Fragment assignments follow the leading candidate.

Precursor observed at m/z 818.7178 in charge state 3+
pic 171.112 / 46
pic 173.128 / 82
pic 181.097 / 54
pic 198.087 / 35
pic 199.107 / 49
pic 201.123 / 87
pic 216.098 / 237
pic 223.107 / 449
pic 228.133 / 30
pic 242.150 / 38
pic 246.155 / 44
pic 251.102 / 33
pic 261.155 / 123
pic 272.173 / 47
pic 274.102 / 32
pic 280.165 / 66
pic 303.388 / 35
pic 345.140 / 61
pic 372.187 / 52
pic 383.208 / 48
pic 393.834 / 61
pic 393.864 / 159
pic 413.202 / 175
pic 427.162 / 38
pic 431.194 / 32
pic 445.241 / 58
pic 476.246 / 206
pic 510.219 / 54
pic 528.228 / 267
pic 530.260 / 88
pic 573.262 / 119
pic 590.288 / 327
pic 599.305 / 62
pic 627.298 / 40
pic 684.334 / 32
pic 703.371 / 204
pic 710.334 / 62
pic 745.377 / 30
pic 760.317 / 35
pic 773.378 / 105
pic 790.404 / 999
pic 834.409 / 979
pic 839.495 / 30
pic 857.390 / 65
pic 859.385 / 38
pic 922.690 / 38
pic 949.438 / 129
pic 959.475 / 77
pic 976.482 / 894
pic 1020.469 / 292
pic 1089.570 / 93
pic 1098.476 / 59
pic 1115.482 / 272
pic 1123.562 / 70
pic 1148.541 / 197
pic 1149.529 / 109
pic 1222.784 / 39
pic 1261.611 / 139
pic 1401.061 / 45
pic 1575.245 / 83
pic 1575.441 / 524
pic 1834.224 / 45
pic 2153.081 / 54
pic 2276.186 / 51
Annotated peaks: 171.112 PT-CO internal; 173.128 TV-CO internal; 181.097 PT-H2O internal; 199.107 PT internal; 201.123 TV internal; 223.107 a2; 228.133 LN internal; 251.102 b2; 261.155 y2; 274.102 TGD internal; 372.187 y3-NH3; 413.202 PTVD internal; 431.194 b4-H2O; 476.246 y4; 528.228 PTVDD internal; 530.260 b5-H2O; 573.262 y5-NH3; 590.288 y5; 627.298 PTVDDV internal; 703.371 y6; 760.317 b7-H2O; 773.378 y7-NH3; 790.404 y7; 859.385 b8-H2O; 976.482 y8; 1089.570 y9; 1261.611 y11
Ranked matches:
1. SYPTVDDVTNTGDIWSLNSQNK, highly likely, 90%
Mods: none
Intensity explained: 53%
Bond coverage: 9 of 21
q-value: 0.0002
Source protein: Uncharacterized protein (A0A3Q0KKE5)
Taxon: Schistosoma mansoni
Likely interfering peptide: SQELSSLMAC(+57.02)SIQADPNTFEAR [z=3] - 216.098 b2; 246.155 y2; 345.140 b3; 834.409 y7; 949.438 y8; 1020.469 y9

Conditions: The material is from Schistosoma mansoni. Sample conditions: material: esophageal fragment of adult worm; time: adult, 45 days after mouse infection. For digestion, trypsin was used. Acquisition was done on Q Exactive HF.